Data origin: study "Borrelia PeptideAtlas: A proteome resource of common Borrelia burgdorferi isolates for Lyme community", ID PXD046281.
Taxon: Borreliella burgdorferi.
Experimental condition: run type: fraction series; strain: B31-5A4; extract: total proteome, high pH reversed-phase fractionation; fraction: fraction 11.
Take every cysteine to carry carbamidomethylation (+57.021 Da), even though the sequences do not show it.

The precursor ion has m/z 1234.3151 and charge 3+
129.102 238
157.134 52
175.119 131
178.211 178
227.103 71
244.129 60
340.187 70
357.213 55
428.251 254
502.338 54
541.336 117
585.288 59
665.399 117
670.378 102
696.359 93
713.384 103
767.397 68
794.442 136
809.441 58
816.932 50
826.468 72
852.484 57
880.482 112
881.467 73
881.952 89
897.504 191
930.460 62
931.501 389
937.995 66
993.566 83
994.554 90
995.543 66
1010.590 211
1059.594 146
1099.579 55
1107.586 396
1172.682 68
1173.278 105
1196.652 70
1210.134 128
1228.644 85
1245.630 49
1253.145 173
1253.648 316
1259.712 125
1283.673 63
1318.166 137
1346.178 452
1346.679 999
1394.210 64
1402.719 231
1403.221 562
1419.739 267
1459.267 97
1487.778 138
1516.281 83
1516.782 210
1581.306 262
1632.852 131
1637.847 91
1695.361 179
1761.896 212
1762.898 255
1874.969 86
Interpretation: AIKDIENLIGESGFPELIENVCSLKHEYTLIR
Confidence: almost certain, 99%
Alternatives: n/a
Molecular formula: C165H266N42O52S
Calculated monoisotopic mass: 3699.9182 Da
Precursor error: +1.4 ppm
Share of listed intensity explained: 79%
Backbone bonds with an ion: 20 of 31
Observed mass: 3699.923 Da
Peaks accounted for: 1346.679 [y23++ iso1], 1403.221 [y24++ iso1], 1346.178 [y23++], 1107.586 [y18++], 931.501 [y7], 1253.648 [y21++ iso1], 1419.739 [y11], 1762.898 [y14 iso1], 428.251 [b4], 1402.719 [y24++], 1761.896 [y14], 1010.590 [b9], 1516.782 [y26++ iso1], 897.504 [b8], 1253.145 [y21++], 1059.594 [y8], 1487.778 [b14], 794.442 [y6], 175.119 [y1], 1632.852 [y13], 1259.712 [y10], 541.336 [b5], 665.399 [y5], 880.482 [b8-NH3], 670.378 [b6], 1459.267 [y25++], 696.359 [int PELIEN], 994.554 [b9-NH3 iso1], 1874.969 [y15], 1228.644 [parent-NH3+++], 1516.281 [y26++], 993.566 [b9-NH3], 227.103 [int PE], 1196.652 [b11], 340.187 [int PEL], 767.397 [b7-NH3], 1172.682 [y9], 937.995 [y15++], 995.543 [b9-NH3 iso2], 1394.210 [y24-NH3++], 244.129 [int KD], 357.213 [int IKD], 502.338 [y4], 157.134 [a2], 816.932 [y13++]